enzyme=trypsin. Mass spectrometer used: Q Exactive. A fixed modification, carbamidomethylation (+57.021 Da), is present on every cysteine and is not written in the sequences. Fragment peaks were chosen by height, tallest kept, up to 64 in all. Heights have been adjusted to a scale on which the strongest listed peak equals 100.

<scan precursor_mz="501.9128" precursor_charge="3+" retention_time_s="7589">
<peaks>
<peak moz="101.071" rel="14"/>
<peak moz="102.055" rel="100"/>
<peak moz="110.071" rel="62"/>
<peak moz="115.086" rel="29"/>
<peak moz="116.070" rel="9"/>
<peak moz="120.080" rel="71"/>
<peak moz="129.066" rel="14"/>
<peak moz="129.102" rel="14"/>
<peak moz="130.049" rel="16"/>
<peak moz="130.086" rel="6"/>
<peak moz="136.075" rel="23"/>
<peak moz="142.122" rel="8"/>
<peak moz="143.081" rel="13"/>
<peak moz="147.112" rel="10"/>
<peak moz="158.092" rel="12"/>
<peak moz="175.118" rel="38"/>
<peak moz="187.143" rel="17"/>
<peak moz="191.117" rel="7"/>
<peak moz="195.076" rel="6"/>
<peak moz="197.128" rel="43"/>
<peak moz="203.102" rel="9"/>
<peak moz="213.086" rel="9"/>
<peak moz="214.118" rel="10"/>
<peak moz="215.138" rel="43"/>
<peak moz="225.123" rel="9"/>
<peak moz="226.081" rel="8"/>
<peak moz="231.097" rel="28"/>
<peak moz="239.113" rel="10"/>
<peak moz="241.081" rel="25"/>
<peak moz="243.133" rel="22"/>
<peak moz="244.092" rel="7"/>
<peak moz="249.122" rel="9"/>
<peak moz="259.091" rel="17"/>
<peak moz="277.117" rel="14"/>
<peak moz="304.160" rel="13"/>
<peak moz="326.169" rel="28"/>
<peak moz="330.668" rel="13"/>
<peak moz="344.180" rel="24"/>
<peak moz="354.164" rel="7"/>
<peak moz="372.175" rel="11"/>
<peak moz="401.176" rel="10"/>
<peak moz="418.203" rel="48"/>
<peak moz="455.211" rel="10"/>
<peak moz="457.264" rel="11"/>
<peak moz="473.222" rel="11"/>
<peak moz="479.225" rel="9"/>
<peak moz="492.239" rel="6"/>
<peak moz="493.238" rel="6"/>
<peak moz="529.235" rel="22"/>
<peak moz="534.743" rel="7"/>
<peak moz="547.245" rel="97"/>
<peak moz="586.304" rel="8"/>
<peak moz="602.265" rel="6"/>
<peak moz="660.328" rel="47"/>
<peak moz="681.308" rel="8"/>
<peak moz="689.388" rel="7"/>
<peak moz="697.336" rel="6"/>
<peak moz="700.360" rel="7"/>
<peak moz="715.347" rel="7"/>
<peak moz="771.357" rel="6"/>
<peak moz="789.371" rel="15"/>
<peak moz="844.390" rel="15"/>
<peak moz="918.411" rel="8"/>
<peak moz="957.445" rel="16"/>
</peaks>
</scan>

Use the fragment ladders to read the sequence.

The 3+ precursor ion, m/z 501.9128, has neutral mass 1502.717 Da.

y series, read from the C-terminus, beginning at water plus a proton (19.018):
y1 175.118: +156.100 = R
y2 304.160: +129.042 = E
y3 418.203: +114.043 = N
y4 547.245: +129.042 = E
y5 660.328: +113.083 = L/I
y6 789.371: +129.043 = E
y7 918.411: +129.040 = E
From the last y ion to the whole peptide (MH+): 585.31 = a stretch that the mass alone does not identify

b ladder as read from the N-terminus, with a proton (1.007) as the base:
b2 215.138: +214.131 = maybe L/I + T; order not shown
b3 344.180: +129.042 = E
b4 457.264: +113.084 = L/I
b5 586.304: +129.040 = E
b6 715.347: +129.043 = E
b7 844.390: +129.043 = E

Combined: {214.131}ELEEELENER. These steps give only the mass of each gap. I and L are not distinguished.

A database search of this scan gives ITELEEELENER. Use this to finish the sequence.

IT weighs 214.132, for the gap of 214.131.
Calculated mass 1502.710 Da; observed 1502.717 Da.

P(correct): 99%
Peak labels:
102.055  E immonium
547.245  y4
418.203  y3
660.328  y5
197.128  b2-H2O
215.138  b2
175.118  y1
326.169  b3-H2O
231.097  internal TE
241.081  internal EE-H2O
344.180  b3
529.235  y4-H2O
243.133  internal EL
259.091  internal EE
187.143  a2
789.371  y6
844.390  b7
330.668  y5 2+
304.160  y2
158.092  y1-NH3
457.264  b4
372.175  internal ELE
473.222  internal TELE
401.176  y3-NH3
213.086  internal TE-H2O
203.102  internal TE-CO
225.123  internal EL-H2O
586.304  b5
918.411  y7
226.081  internal EN-H2O
715.347  b6
244.092  internal EN
354.164  internal ELE-H2O
697.336  b6-H2O
771.357  y6-H2O